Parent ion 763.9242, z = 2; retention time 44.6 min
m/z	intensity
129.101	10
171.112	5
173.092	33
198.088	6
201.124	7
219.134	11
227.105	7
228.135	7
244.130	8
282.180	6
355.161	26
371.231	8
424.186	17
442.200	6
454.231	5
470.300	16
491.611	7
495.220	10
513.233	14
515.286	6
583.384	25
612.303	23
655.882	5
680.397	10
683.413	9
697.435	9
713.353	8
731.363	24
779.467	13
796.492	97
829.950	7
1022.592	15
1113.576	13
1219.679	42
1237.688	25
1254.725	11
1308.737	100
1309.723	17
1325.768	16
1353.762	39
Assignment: KEIVINVPEQSAVT
Estimated probability: 0.99
Explained intensity: 69% | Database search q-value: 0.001 | Source protein: Stomatin-like protein 2, mitochondrial (STOML2, Q9UJZ1) | Position in protein: 80-93 | Organism: Homo sapiens | Observed mass: 1525.834 Da
Peak annotations:
  171.112 internal AV
  201.124 y2-H2O
  219.134 y2
  227.105 internal PE
  228.135 internal IN
  355.161 internal PEQ
  371.231 b3
  454.231 internal VPEQ
  470.300 b4
  513.233 internal PEQSA
  583.384 b5
  612.303 internal PEQSAV
  680.397 b6-NH3
  697.435 b6
  713.353 y7-H2O
  731.363 y7
  779.467 b7-NH3
  796.492 b7
  1022.592 b9
  1219.679 b11-H2O
  1237.688 b11
  1308.737 b12

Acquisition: The specimen is from Homo sapiens. Conditions of this sample: strain: C1R.B*07:02; material: B-lymphoblastoid cells; genotype: transfected with HLA-B*07:02; treatment: uninfected; extract: HLA class I peptides immunopurified with W6/32 antibody; fraction: pool 6. Digestion: none; peptides measured without protease treatment. The experiment used Q Exactive as its mass spectrometer.